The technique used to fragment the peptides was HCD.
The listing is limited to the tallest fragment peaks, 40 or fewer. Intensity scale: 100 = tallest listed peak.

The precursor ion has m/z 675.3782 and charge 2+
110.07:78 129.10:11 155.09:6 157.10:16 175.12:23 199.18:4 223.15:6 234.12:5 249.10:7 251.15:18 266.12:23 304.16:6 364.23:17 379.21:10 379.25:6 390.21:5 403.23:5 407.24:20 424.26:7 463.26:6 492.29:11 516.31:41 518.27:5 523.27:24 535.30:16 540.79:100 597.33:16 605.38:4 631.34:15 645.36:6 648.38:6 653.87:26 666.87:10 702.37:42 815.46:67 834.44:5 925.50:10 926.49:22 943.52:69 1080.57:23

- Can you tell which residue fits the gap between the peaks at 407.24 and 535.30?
  The peaks are 128.06 apart, matching glutamine (Q) with residue mass 128.06.

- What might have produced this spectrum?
  (+43.01)-LLHQLADLVER [very strong]

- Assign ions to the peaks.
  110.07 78 imm(H)
129.10 11 a1
155.09 6 unassigned
157.10 16 b1
175.12 23 y1
199.18 4 unassigned
223.15 6 int LH-CO
234.12 5 unassigned
249.10 7 unassigned
251.15 18 int LH
266.12 23 int HQ
304.16 6 y2
364.23 17 unassigned
379.21 10 int LHQ
379.25 6 a3
390.21 5 unassigned
403.23 5 y3
407.24 20 b3
424.26 7 unassigned
463.26 6 y8-H2O(2+)
492.29 11 int LHQL
516.31 41 y4
518.27 5 b4-NH3
523.27 24 unassigned
535.30 16 b4
540.79 100 y9(2+)
597.33 16 y10(2+)
605.38 4 unassigned
631.34 15 y5
645.36 6 unassigned
648.38 6 b5
653.87 26 unassigned
666.87 10 prec-NH3(2+)
702.37 42 y6
815.46 67 y7
834.44 5 b7
925.50 10 y8-H2O
926.49 22 y8-NH3
943.52 69 y8
1080.57 23 y9